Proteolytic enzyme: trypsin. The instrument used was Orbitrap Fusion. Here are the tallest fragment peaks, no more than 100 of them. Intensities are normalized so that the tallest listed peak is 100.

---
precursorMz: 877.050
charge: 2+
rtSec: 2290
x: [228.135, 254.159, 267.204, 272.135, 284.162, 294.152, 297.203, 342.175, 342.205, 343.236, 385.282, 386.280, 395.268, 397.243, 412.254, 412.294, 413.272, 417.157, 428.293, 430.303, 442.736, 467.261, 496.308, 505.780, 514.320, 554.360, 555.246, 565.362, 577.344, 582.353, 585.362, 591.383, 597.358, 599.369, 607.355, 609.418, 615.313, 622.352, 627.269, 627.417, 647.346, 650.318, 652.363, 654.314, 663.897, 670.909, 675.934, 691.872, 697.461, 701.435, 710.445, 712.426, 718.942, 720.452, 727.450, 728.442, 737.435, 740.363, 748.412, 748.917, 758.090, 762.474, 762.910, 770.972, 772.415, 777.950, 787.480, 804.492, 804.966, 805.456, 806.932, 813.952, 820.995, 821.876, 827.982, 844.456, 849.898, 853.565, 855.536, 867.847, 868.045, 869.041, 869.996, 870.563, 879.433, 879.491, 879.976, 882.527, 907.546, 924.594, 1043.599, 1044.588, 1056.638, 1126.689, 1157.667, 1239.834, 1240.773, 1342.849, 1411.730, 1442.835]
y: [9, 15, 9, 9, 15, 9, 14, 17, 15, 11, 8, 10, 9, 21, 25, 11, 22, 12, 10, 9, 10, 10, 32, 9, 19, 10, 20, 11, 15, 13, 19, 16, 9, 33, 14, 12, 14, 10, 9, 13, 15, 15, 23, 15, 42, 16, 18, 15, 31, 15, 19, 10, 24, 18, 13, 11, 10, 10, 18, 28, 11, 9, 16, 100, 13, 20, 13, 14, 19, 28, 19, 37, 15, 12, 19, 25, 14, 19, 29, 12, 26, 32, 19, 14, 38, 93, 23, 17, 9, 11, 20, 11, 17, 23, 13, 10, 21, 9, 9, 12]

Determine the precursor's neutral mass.
Neutral mass: 1752.085 Da; formula: (m/z − 1.00728) × 2.

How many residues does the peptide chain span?
17 amino acid residues.

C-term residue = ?
K (lysine).

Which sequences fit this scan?
* LVTVTITTARPGIIIGK [99%]

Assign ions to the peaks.
y15(2+) at 770.972, b5-H2O at 496.308, y7 at 697.461, precursor-H2O(2+) at 868.045, b14(2+) at 718.942, y11 at 1126.689, b4 at 413.272, b7-H2O at 710.445, b5 at 514.320, y8 at 853.565, y14(2+) at 720.452, b9-H2O at 882.527, b10 at 1056.638, y13(2+) at 670.909, b11(2+) at 577.344, b6 at 627.417, y9 at 924.594, b7 at 728.442, b12-NH3(2+) at 597.358, b4-H2O at 395.268, y4 at 430.303, y15-NH3(2+) at 762.474, a4 at 385.282

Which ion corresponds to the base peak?
mz=770.972; ion=y15(2+); description=the last 15 residues (TVTITTARPGIIIGK), charge 2+